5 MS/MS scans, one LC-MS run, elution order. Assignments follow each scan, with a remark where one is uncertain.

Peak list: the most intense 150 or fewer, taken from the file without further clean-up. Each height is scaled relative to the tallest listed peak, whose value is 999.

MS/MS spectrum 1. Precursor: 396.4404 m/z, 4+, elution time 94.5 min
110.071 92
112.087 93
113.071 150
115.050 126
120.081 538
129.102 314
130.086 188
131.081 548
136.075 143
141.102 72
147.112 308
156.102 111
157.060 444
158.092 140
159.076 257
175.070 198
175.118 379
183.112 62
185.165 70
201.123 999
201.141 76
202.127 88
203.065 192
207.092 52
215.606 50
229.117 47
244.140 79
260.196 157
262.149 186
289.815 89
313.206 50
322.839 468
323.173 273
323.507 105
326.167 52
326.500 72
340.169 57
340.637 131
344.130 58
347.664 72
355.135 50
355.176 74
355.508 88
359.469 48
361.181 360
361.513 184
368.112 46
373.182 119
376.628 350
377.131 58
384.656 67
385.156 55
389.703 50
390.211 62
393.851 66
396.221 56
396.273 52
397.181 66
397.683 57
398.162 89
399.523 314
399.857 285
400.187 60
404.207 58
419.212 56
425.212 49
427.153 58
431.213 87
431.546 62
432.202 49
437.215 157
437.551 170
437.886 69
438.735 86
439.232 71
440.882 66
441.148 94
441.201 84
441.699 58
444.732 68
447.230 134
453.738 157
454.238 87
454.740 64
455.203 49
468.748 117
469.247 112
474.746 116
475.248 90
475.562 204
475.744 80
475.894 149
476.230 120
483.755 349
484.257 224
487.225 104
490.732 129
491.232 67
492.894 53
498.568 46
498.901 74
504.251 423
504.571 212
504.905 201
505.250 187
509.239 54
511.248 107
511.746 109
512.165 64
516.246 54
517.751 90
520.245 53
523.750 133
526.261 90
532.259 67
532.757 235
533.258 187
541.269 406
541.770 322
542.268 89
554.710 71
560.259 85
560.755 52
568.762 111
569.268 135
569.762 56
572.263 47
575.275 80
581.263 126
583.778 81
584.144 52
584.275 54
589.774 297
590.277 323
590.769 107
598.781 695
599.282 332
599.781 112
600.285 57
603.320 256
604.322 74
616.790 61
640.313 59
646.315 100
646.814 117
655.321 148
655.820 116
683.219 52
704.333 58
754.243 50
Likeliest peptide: ASDIDDVILVGGQSR plus a calcium ion in place of two protons (+37.947 Da), site not determined
Confidence: 0.90
Next best: -
Annotation:
- 112.087: Imm-R-NH3
- 131.081: a2
- 158.092: y1-NH3
- 159.076: b2
- 175.118: y1
- 215.606: y4-NH3++
- 244.140: y2-H2O
- 262.149: y2
- 373.182: y3-NH3
- 390.211: y3
- 447.230: y4
- 487.225: y5-NH3
- 504.251: y5
- 505.250: y5 M+1
- 532.259: y10-H2O++
- 532.757: y10-NH3++
- 533.258: y10-NH3++ M+1
- 541.269: y10++
- 541.770: y10++ M+1
- 542.268: y10++ M+2
- 589.774: y11-H2O++
- 590.277: y11-H2O++ M+1
- 598.781: y11++
- 599.282: y11++ M+1
- 599.781: y11++ M+2
- 600.285: y11++ M+3
- 603.320: y6
- 604.322: y6 M+1
- 646.315: y12-H2O++
- 646.814: y12-NH3++
- 655.321: y12++
- 655.820: y12++ M+1

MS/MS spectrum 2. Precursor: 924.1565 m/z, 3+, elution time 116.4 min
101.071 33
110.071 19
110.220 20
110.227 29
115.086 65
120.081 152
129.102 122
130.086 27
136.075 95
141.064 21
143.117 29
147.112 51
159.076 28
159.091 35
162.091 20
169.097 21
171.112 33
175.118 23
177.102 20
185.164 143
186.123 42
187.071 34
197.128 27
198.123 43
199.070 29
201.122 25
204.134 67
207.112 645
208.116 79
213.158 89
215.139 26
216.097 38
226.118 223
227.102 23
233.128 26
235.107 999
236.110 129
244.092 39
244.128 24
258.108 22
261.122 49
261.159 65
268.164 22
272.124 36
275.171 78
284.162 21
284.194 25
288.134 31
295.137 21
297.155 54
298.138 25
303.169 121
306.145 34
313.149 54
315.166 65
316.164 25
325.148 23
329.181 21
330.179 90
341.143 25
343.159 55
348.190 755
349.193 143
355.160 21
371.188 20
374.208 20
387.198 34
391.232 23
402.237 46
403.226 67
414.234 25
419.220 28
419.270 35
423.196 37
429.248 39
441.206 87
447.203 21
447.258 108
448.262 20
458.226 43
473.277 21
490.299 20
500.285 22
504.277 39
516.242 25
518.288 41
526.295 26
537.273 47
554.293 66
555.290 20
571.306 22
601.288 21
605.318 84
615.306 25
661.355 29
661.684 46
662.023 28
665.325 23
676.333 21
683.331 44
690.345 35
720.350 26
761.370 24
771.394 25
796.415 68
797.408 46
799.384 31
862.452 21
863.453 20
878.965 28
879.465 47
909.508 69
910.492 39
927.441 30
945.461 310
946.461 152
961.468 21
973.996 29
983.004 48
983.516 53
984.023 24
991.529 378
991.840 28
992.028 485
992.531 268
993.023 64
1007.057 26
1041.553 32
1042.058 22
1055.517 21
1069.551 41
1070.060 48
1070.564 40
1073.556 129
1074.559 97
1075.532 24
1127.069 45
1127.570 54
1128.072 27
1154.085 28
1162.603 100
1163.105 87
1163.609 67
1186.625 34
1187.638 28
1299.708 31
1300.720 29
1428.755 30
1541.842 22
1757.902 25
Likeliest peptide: SFLVAN[Deamidated]GVPQSQLELIKPQDTTGAAGK
Confidence: 0.95
Next best: -
Annotation:
- 101.071: Imm-Q
- 120.081: Imm-F
- 129.102: y1-H2O
- 130.086: y1-NH3
- 141.064: int. TG-H2O
- 143.117: int. VA-CO
- 147.112: y1
- 159.076: int. TG
- 171.112: int. VA
- 185.164: int. LV-CO
- 186.123: y2-H2O
- 187.071: int. AN[Deamidated]
- 197.128: int. VP
- 198.123: int. PQ-CO
- 204.134: y2
- 207.112: a2
- 208.116: a2 M+1
- 213.158: int. LV
- 216.097: int. QS
- 226.118: int. PQ
- 235.107: b2
- 236.110: b2 M+1
- 244.092: int. QD
- 244.128: y6-NH3++
- 261.159: int. FL
- 272.124: int. N[Deamidated]GV
- 275.171: y3
- 284.194: int. LVA
- 295.137: int. PQS-H2O
- 303.169: y7++
- 313.149: int. PQS
- 329.181: y4-NH3
- 330.179: b3-H2O
- 341.143: int. PQD
- 343.159: int. VAN[Deamidated]G
- 348.190: b3
- 349.193: b3 M+1
- 371.188: int. QLE
- 403.226: y5
- 429.248: b4-H2O
- 441.206: int. PQSQ
- 447.258: b4
- 448.262: b4 M+1
- 458.226: int. SQLE
- 490.299: a5
- 500.285: b5-H2O
- 504.277: y6
- 518.288: b5
- 537.273: y11++
- 554.293: int. PQSQL
- 605.318: y7
- 615.306: b6-H2O
- 683.331: int. PQSQLE
- 690.345: b7
- 720.350: y8
- 771.394: b8-H2O
- 878.965: y17++
- 879.465: y17++ M+1
- 927.441: y10-H2O
- 945.461: y10
- 946.461: y10 M+1
- 983.004: y19-NH3++
- 991.529: y19++
- 992.028: y19++ M+1
- 992.531: y19++ M+2
- 1073.556: y11
- 1074.559: y11 M+1
- 1127.069: y22++
- 1127.570: y22++ M+1
- 1128.072: y22++ M+2
- 1154.085: y23-NH3++
- 1162.603: y23++
- 1163.105: y23++ M+1
- 1163.609: y23++ M+2
- 1186.625: y12
- 1187.638: y12 M+1
- 1299.708: y13
- 1300.720: y13 M+1
- 1428.755: y14
- 1541.842: y15

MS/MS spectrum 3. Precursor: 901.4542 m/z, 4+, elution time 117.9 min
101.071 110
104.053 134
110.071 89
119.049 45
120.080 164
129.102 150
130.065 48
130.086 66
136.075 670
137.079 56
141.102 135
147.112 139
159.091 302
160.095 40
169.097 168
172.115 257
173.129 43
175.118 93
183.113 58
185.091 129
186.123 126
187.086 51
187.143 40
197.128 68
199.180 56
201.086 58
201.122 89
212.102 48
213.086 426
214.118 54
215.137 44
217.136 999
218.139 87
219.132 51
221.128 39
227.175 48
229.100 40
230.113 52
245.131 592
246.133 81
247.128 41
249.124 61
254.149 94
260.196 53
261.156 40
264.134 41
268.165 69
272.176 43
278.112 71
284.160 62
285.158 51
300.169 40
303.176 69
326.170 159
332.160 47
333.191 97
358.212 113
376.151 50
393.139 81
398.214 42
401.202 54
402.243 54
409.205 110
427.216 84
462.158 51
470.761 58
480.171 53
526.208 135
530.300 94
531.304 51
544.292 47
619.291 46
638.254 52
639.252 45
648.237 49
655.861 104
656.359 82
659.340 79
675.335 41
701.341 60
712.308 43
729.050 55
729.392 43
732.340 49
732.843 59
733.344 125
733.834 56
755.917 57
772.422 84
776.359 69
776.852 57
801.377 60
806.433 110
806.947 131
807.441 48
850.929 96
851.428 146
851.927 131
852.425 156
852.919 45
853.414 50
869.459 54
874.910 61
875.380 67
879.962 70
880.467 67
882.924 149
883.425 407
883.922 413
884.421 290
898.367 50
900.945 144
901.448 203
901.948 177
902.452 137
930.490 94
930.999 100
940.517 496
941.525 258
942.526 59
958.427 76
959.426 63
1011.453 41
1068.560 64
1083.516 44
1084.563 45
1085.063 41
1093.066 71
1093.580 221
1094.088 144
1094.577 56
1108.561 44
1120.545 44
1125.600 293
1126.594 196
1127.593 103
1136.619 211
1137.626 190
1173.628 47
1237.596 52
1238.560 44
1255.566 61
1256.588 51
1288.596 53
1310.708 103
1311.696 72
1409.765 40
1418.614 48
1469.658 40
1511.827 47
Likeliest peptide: MIIWGNHSSTQYPDLTFTTVK[Carbamidomethyl]GQPALEQVQR
Confidence: 0.90
Next best: -
Annotation:
- 101.071: Imm-Q
- 104.053: Imm-M
- 110.071: Imm-H
- 120.080: Imm-F
- 136.075: Imm-Y
- 137.079: Imm-Y M+1
- 141.102: int. PA-CO
- 159.091: Imm-W
- 160.095: Imm-W M+1
- 169.097: int. PA
- 173.129: int. TV-CO
- 175.118: y1
- 183.113: int. TV-H2O
- 185.091: int. PD-CO
- 187.143: int. LT-CO
- 197.128: int. LT-H2O
- 199.180: int. II-CO
- 201.122: int. TV
- 212.102: int. TQ-H2O
- 213.086: int. PD
- 215.137: int. LT
- 217.136: a2
- 218.139: a2 M+1
- 221.128: int. TF-CO
- 227.175: int. II
- 230.113: int. TQ
- 245.131: b2
- 246.133: b2 M+1
- 249.124: int. TF
- 272.176: int. IW-CO
- 300.169: int. IW
- 303.176: y2
- 326.170: int. PDL
- 358.212: b3
- 402.243: y3
- 427.216: int. PDLT
- 470.761: y8++
- 530.300: y4
- 531.304: y4 M+1
- 544.292: b4
- 619.291: b11-H2O++
- 655.861: y11++
- 656.359: y11++ M+1
- 659.340: y5
- 729.050: y19+++
- 755.917: y13++
- 772.422: y6
- 806.433: y14++
- 852.425: b7
- 879.962: y15++
- 880.467: y15++ M+1
- 901.448: parent++++
- 930.490: y16++
- 930.999: y16++ M+1
- 940.517: y8
- 941.525: y8 M+1
- 942.526: y8 M+2
- 1068.560: y9
- 1084.563: y19-NH3++
- 1085.063: y19-NH3++ M+1
- 1093.066: y19++
- 1108.561: y10-NH3
- 1125.600: y10
- 1237.596: b11-H2O
- 1238.560: b11-NH3
- 1255.566: b11
- 1310.708: y11
- 1409.765: y12
- 1418.614: b12

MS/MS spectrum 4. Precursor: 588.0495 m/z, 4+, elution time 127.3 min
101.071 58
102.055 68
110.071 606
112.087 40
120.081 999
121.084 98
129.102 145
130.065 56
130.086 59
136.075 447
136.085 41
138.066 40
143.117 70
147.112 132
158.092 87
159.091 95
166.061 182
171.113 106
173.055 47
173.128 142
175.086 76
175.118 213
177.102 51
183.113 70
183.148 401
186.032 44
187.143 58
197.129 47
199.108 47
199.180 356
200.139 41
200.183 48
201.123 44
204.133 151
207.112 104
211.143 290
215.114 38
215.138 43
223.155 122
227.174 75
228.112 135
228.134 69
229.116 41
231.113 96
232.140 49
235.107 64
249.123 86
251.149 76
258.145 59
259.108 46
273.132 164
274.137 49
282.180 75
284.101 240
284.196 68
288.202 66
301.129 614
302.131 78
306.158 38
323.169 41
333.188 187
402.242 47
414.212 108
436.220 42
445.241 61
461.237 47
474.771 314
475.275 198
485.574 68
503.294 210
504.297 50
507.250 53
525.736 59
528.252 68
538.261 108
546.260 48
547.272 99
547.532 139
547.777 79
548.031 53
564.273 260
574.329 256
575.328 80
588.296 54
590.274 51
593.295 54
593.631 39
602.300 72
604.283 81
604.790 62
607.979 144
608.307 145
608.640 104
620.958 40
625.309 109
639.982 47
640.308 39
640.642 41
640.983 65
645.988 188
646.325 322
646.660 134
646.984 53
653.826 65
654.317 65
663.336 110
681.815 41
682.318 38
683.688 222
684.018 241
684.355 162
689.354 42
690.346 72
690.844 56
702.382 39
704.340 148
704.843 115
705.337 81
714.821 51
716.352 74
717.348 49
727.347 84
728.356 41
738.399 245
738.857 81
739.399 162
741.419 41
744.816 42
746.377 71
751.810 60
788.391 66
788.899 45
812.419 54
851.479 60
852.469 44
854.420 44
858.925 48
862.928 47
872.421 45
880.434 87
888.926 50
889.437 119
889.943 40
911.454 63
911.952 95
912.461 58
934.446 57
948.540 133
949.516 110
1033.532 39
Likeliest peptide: unknown

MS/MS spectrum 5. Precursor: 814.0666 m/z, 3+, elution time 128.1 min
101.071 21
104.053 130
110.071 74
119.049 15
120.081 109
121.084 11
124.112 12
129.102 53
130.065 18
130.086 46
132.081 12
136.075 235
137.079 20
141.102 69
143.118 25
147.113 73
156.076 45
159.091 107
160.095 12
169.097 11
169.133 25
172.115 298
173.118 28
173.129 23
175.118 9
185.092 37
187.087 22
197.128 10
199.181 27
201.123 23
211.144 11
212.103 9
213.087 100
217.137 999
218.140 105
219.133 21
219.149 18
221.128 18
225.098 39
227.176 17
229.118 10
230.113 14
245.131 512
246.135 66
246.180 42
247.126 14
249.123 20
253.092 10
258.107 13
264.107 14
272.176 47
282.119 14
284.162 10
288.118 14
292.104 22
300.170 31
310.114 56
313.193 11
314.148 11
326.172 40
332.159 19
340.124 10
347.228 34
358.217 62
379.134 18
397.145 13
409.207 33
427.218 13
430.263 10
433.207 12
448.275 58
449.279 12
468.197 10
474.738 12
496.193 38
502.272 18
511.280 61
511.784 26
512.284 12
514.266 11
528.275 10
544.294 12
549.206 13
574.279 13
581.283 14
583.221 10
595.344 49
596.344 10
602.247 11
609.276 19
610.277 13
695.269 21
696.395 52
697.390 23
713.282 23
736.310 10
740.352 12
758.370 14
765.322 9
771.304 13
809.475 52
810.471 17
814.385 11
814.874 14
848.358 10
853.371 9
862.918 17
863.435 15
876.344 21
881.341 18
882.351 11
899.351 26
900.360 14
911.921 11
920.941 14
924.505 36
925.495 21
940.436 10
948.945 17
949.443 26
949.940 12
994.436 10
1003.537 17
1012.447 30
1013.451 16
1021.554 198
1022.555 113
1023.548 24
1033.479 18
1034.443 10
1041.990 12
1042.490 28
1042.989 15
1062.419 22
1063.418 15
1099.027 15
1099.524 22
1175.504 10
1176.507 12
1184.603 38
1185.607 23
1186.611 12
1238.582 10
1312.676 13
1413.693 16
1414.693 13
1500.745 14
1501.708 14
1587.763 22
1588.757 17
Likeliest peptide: MIIWGN[Deamidated]HSSTQYPDLTFTTVK
Confidence: 0.95
Next best: -
Annotation:
- 101.071: Imm-Q
- 104.053: Imm-M
- 110.071: Imm-H
- 120.081: Imm-F
- 121.084: Imm-F M+1
- 129.102: y1-H2O
- 130.086: y1-NH3
- 136.075: Imm-Y
- 137.079: Imm-Y M+1
- 147.113: y1
- 159.091: Imm-W
- 160.095: Imm-W M+1
- 173.129: int. TV-CO
- 185.092: int. PD-CO
- 199.181: int. II-CO
- 201.123: int. TV
- 212.103: int. TQ-H2O
- 213.087: int. PD
- 217.137: a2
- 218.140: a2 M+1
- 221.128: int. TF-CO
- 225.098: int. HS
- 227.176: int. II
- 229.118: int. DL
- 230.113: int. TQ
- 245.131: b2
- 246.135: b2 M+1
- 246.180: y2
- 249.123: int. TF
- 253.092: int. N[Deamidated]H
- 272.176: int. IW-CO
- 300.170: int. IW
- 310.114: int. GN[Deamidated]H
- 326.172: int. PDL
- 340.124: int. N[Deamidated]HS
- 347.228: y3
- 358.217: b3
- 397.145: int. GN[Deamidated]HS
- 427.218: int. PDLT
- 430.263: y4-H2O
- 448.275: y4
- 449.279: y4 M+1
- 496.193: int. WGN[Deamidated]H
- 502.272: y9-H2O++
- 511.280: y9++
- 511.784: y9++ M+1
- 512.284: y9++ M+2
- 544.294: b4
- 595.344: y5
- 596.344: y5 M+1
- 696.395: y6
- 809.475: y7
- 862.918: y15++
- 911.921: y16-NH3++
- 924.505: y8
- 940.436: b8
- 948.945: y17++
- 949.443: y17++ M+1
- 949.940: y17++ M+2
- 1003.537: y9-H2O
- 1021.554: y9
- 1022.555: y9 M+1
- 1033.479: y18-NH3++
- 1041.990: y18++
- 1042.490: y18++ M+1
- 1042.989: y18++ M+2
- 1312.676: y11
- 1500.745: y13

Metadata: Proteolytic enzyme: trypsin. MS2 spectra: HCD, acquired on Q Exactive.